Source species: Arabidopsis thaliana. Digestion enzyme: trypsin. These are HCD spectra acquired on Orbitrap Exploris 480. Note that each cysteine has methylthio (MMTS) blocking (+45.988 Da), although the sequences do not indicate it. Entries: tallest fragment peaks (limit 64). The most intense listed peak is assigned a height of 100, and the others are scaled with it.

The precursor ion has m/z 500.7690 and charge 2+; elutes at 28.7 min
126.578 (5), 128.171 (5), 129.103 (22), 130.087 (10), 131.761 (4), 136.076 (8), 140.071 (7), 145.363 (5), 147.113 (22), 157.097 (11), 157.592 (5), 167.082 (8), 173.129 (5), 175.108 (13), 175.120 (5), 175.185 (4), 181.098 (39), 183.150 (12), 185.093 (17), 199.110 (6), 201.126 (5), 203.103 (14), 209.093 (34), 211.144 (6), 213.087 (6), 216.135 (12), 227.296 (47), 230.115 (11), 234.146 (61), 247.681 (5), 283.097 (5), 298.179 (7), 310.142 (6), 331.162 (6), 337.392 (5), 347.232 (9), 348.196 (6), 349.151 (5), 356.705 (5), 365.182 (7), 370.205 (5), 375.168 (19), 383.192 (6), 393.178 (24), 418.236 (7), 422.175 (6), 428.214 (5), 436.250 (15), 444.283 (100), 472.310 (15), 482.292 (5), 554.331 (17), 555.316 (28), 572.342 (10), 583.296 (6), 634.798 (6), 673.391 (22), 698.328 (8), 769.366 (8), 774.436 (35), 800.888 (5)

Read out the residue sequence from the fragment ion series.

Precursor: m/z 500.7690; charge: 2+; neutral mass: 999.523 Da.

For the y series, read from the C-terminus and start from water plus a proton (19.018):
y1 147.113: +128.095 = K
y2 234.146: +87.033 = S
y3 347.232: +113.086 = L/I
y4 444.283: +97.051 = P
y5 572.342: +128.059 = Q
y6 673.391: +101.049 = T
y7 774.436: +101.045 = T
Last y ion to MH+: 226.09 = tentatively E + P, order unknown

These steps get as far as [gap 226.09]TTQPLSK, leaving the gaps open. Any L could be I.

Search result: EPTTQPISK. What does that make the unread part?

226.09 = EP (calculated 226.095)
Calculated mass 999.524 Da; observed 999.523 Da.

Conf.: 99%
Assignments: 444.283 y4 | 234.146 y2 | 774.436 y7 | 209.093 b2-H2O | 555.316 y5-NH3 | 129.103 y1-H2O | 147.113 y1 | 673.391 y6 | 185.093 int. TT-H2O | 554.331 y5-H2O | 436.250 y8^2+ | 203.103 int. TT | 175.108 int. TT-CO | 216.135 y2-H2O | 183.150 int. PI-CO | 230.115 int. TQ | 572.342 y5 | 130.087 y1-NH3 | 347.232 y3 | 298.179 int. PIS | 331.162 int. TTQ | 211.144 int. PI | 199.110 a2 | 310.142 b3-H2O | 428.214 int. PTTQ | 201.126 int. IS | 173.129 int. IS-CO